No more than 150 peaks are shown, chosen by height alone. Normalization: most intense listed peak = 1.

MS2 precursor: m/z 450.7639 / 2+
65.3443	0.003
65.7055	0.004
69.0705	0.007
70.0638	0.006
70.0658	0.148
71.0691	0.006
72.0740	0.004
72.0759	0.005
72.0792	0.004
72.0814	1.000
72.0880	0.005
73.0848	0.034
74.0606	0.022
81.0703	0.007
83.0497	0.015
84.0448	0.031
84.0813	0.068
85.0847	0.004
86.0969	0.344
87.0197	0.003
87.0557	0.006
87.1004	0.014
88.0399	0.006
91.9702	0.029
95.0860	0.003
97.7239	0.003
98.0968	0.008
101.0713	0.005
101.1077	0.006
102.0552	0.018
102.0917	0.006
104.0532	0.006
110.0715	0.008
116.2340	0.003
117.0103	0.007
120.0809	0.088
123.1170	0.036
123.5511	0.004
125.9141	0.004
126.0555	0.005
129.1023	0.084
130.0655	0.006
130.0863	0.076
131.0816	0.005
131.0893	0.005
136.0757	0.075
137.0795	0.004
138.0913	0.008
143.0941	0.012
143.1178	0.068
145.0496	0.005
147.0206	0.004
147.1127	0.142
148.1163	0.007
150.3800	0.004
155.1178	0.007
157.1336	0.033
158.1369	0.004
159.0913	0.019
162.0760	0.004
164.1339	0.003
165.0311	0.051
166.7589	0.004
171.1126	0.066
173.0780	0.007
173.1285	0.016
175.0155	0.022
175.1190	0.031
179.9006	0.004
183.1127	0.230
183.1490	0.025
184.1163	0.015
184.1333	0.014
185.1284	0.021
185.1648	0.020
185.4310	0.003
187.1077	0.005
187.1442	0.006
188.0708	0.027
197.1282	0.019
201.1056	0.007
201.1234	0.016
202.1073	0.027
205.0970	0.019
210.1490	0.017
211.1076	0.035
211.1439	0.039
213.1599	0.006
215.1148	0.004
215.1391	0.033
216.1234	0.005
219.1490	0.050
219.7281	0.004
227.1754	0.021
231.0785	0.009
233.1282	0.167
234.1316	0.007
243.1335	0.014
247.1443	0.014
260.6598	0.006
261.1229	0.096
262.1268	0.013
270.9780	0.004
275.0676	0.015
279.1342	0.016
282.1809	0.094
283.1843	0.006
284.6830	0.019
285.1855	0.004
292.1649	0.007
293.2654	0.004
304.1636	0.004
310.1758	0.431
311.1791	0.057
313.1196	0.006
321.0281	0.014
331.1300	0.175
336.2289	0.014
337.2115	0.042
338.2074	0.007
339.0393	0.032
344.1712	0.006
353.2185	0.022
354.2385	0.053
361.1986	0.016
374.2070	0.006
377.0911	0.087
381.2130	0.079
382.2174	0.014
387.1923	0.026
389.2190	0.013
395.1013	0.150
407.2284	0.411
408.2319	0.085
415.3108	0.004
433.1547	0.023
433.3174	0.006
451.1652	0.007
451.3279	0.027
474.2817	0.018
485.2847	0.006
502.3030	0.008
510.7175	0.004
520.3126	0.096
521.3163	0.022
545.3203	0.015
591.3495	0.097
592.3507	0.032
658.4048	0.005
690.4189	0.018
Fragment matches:
147.11,y1 +K
407.23,y3 +PY
520.31,y4 +L
260.66,y4²⁺
690.42,y6 +VA
211.11,b2 +(pyro)-QV
310.18,b3 +V
381.21,b4 +A
591.35,b6 +LP
129.10,y1-H2O
130.09,y1-NH3
389.22,y3-H2O
502.30,y4-H2O
292.16,b3-H2O
84.04,a1
183.11,a2
282.18,a3
353.22,a4
143.12,internal VA-CO
157.13,internal AL-CO
171.11,internal VA
183.15,internal LP-CO
185.13,internal AL
211.14,internal LP
233.13,internal PY-CO
261.12,internal PY
374.21,internal LPY
70.07,P immonium
72.08,V immonium
84.08,K-NH3 immonium
86.10,L/I immonium
101.07,Q immonium
101.11,K immonium
136.08,Y immonium
71.07,P immonium M+1
73.08,V immonium M+1
85.08,K-NH3 immonium M+1
87.10,L/I immonium M+1
131.09,y1-NH3 M+1
137.08,Y immonium M+1
148.12,y1 M+1
158.14,internal AL-CO M+1
184.12,a2 M+1
234.13,internal PY-CO M+1
262.13,internal PY M+1
283.18,a3 M+1
311.18,b3 M+1
382.22,b4 M+1
408.23,y3 M+1
521.32,y4 M+1
592.35,b6 M+1
Possible sequences:
1. (pyro)-QVVALPYK (confidence 0.99)
Chemical formula: C44H69N9O11; Explained intensity: 72%; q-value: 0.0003; Observed mass: 899.513 Da

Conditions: Proteolytic enzyme: trypsin. Measured on Q Exactive (HCD).